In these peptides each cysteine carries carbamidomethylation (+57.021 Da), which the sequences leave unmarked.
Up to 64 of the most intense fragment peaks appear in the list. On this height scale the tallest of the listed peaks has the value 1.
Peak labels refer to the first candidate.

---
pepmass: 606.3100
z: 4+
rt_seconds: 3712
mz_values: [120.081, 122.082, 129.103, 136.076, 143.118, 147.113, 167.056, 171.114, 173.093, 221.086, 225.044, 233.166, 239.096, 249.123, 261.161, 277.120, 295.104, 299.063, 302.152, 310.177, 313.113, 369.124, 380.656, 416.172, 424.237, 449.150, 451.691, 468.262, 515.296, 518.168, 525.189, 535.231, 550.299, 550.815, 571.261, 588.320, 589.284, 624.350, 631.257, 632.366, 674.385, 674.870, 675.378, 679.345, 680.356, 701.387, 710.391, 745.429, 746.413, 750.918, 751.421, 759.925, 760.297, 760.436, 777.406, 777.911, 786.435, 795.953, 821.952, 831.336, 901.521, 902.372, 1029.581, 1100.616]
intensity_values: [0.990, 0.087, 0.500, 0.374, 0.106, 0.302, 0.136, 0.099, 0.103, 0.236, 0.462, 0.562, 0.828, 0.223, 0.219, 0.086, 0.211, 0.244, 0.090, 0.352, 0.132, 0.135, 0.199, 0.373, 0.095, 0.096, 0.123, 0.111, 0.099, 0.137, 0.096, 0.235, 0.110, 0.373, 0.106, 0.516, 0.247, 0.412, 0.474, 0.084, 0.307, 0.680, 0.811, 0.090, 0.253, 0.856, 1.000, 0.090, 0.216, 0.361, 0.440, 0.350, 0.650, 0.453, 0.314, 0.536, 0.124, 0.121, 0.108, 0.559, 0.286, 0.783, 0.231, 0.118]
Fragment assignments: 120.081 [immonium F]; 129.103 [y1-H2O]; 136.076 [immonium Y]; 147.113 [y1]; 310.177 [y2]; 515.296 [y9++]; 550.815 [y10++]; 624.350 [y11++]; 674.385 [y6]; 674.870 [y12++]; 701.387 [y13-H2O++]; 710.391 [y13++]; 750.918 [y14-H2O++]; 751.421 [y14-H2O++ isotope]; 759.925 [y14++]; 786.435 [y15-H2O++]; 821.952 [y16-H2O++]; 901.521 [y8]; 1029.581 [y9]; 1100.616 [y10]
Proposed sequence: MDWSIEAAVATFAQARPPGIYK [0.90]
Calculated mass: 2421.2151 Da
Precursor error: -1.7 ppm
Share of listed intensity explained: 41%
Bonds covered: 10 of 21
Protein match: mRNA-capping enzyme (RNGTT, O60942)
Taxon: Homo sapiens
Order taken from the database: M1-A8, A15-R16, P17-I20

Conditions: The biological source of the sample is Homo sapiens. Proteolysis: trypsin. Precursor fragmentation: HCD.